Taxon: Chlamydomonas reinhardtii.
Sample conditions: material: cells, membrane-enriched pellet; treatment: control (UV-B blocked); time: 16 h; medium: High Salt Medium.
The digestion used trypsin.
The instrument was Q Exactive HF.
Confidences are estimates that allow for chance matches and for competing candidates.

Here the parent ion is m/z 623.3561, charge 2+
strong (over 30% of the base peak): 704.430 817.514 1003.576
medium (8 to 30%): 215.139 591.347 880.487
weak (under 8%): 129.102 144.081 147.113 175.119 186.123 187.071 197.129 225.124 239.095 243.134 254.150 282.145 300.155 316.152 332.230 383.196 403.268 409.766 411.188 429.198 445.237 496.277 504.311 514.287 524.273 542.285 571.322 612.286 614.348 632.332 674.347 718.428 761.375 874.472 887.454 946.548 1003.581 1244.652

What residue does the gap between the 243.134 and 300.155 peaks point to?
It works out to 57.021, which fits glycine (G) (residue mass 57.021).

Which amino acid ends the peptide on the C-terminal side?
Lysine (K).

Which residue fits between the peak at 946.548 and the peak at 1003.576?
The distance between the peaks is 57.028, which fits the residue mass of glycine (G), 57.021.

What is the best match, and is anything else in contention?
EIGEILSTAGKK [99%]

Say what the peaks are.
129.102: y_1-H2O; 147.113: y_1; 186.123: int GK; 187.071: int GE; 215.139: a_2; 225.124: b_2-H2O; 243.134: b_2; 282.145: b_3-H2O; 300.155: b_3; 332.230: y_3; 403.268: y_4; 411.188: b_4-H2O; 429.198: b_4; 504.311: y_5; 514.287: a_5; 524.273: b_5-H2O; 542.285: b_5; 591.347: y_6; 614.348: p-H2O++; 704.430: y_7; 817.514: y_8; 946.548: y_9; 1003.576: y_10

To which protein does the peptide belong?
Uncharacterized protein (CHLRE_11g467535v5, A8JF47), residues 113 to 124.

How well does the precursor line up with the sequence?
The expected m/z is 623.3561, making the error 0.0 ppm.

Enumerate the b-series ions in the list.
b2, b3, b4 and b5.

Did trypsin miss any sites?
1; cleavage was missed after K11.